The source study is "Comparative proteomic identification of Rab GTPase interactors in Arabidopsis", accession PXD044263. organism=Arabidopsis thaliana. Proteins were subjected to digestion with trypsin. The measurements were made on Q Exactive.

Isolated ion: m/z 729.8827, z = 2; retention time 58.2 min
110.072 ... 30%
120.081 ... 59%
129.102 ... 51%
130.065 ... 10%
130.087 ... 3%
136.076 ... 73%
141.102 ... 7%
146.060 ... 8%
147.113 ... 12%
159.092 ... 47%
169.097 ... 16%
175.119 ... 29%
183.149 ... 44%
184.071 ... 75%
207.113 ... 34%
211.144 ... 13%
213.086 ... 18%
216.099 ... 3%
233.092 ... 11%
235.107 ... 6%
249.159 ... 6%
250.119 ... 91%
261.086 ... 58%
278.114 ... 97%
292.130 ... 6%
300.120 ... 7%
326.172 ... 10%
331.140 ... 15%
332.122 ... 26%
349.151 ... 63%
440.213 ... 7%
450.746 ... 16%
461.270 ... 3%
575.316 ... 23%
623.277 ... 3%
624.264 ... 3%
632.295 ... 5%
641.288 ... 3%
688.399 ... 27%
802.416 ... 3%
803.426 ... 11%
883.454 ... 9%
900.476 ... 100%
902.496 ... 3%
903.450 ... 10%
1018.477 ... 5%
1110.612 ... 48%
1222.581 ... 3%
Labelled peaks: [(147.113, "y1 +K"), (461.270, "y4 +NSI"), (575.316, "y5 +N"), (688.399, "y6 +I"), (803.426, "y7 +D"), (900.476, "y8 +P"), (450.746, "y8++"), (1110.612, "y10 +PL"), (278.114, "b2 +NY"), (349.151, "b3 +A"), (129.102, "y1-H2O"), (130.087, "y1-NH3"), (883.454, "y8-NH3"), (261.086, "b2-NH3"), (331.140, "b3-H2O"), (332.122, "b3-NH3"), (250.119, "a2"), (141.102, "internal AP-CO"), (169.097, "internal AP"), (183.149, "internal PL-CO"), (207.113, "internal YA-CO"), (211.144, "internal PL"), (213.086, "internal PD"), (235.107, "internal YA"), (326.172, "internal LPD"), (440.213, "internal PDIN"), (641.288, "internal PDINNS"), (136.076, "imm(Y)")]
Hits:
#1 NYAPLPDINNSIK | 99%
Calculated mass: 1457.7514 Da
Error: -0.4 ppm
Matched intensity: 73%
Residues the ladder does not order: N1-Y2, P4-L5, N10-I12